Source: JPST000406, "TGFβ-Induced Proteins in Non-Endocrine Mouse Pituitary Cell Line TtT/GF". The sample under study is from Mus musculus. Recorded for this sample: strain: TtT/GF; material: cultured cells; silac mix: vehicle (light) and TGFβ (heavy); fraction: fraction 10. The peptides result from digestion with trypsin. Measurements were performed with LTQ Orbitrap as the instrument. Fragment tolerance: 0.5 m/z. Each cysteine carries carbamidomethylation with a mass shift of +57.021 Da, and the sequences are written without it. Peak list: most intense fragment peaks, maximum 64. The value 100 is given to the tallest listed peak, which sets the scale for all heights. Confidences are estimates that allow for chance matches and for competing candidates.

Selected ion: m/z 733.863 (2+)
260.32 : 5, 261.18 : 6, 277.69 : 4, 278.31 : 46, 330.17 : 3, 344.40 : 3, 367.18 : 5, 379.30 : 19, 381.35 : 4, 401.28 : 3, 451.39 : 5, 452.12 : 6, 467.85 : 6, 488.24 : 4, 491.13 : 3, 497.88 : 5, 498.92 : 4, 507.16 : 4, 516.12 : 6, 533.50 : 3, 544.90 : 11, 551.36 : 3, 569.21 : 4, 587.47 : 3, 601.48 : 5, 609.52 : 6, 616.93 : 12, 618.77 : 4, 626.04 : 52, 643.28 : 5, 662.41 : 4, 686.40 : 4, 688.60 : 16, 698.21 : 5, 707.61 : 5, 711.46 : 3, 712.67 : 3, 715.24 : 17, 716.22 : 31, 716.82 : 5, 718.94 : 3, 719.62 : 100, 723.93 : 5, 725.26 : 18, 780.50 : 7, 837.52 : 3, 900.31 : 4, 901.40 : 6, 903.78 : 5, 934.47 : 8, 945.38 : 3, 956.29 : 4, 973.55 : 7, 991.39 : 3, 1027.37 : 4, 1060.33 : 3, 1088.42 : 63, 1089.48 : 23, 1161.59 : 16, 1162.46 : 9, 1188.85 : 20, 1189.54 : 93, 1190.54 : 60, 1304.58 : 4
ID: SER(+6.02)PGPGGGVCEPR(+6.02)
Confidence in the match: 99%
Not ruled out: none in contention
PTMs: a heavy SILAC label on R3 and a heavy SILAC label on R14
Formula: C46[13C]12H95N21O21S
Explained intensity: 57%
Bonds covered: 7 of 13
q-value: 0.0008
Residues whose order the peaks leave open: S1-E2, G8-E12, P13-R14
Peaks accounted for: b12 at 1189.54, y11 at 1088.42, b12+i at 1190.54, y12^2 at 626.04, y2 at 278.31, y11+i at 1089.48, b3 at 379.30, prec-18^2 at 725.26, a12 at 1161.59, y12-18^2 at 616.93, y11^2 at 544.90, y9 at 934.47, y10-18 at 973.55, y7 at 780.50, y9^2 at 467.85, y2-17 at 261.18, y2-18 at 260.32, y8 at 837.52, b5 at 533.50, y10 at 991.39